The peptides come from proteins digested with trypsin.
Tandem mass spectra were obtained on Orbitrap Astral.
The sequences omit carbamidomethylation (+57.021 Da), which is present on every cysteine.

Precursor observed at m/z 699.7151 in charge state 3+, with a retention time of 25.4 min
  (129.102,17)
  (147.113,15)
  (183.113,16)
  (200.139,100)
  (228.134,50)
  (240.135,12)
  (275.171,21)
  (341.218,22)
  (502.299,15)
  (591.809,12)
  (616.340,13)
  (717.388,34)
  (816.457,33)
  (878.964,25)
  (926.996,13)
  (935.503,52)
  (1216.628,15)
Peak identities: 129.102: y1-H2O | 147.113: y1 | 200.139: a2 | 228.134: b2 | 275.171: y3 | 341.218: b3 | 502.299: y6 | 591.809: b11²⁺ | 616.340: y7 | 717.388: y8 | 816.457: y9 | 878.964: y18²⁺ | 926.996: y19-NH3²⁺ | 935.503: y19²⁺
Sequence: NLLGNLQKGDEVVTNGGIAGK
Confidence in the match: very high, 99%
Not ruled out: none found
Error: +0.4 ppm | Matched intensity: 91% | Backbone bonds with an ion: 9 of 20 | Precursor neutral mass: 2096.123 Da